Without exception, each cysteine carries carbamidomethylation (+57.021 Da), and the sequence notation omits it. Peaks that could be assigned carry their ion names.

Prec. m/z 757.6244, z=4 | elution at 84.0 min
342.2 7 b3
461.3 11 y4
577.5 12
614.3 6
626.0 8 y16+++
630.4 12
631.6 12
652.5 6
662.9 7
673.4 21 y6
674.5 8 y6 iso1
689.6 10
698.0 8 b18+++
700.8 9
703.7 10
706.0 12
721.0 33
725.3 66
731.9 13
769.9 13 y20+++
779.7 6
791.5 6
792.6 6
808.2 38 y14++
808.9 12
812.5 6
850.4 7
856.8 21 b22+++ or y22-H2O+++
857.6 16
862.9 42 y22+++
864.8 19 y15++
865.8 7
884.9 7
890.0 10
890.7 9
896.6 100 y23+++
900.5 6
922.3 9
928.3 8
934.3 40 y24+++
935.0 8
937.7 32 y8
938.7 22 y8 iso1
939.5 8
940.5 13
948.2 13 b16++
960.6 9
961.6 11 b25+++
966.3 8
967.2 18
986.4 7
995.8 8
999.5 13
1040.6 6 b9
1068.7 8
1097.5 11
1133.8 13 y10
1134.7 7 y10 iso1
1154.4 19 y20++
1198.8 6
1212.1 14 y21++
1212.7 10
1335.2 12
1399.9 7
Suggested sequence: MPITYDN[Deamidated]GFLFIHTDKPVYTPDQSVK
Certainty: very likely
Mods: deamidation on N7
Intensity explained: 50%
Source protein: Complement C5 (C5, P01031)
Taxon: Homo sapiens
Neutral mass: 3026.468 Da
Residues the ladder does not order: M1-P2, N7-F9, H13-K16, P17-V18, Y19-T20, P21-D22, Q23-V25

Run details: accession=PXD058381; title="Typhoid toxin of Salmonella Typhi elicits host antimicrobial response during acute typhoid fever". Species of origin: Homo sapiens. Sample details: material: blood plasma, immunodepleted of 14 abundant proteins. The peptides result from digestion with trypsin. The measurements used LTQ Orbitrap Elite as the mass spectrometer and CID for fragmentation. Fragment m/z values are accurate only to about 0.5.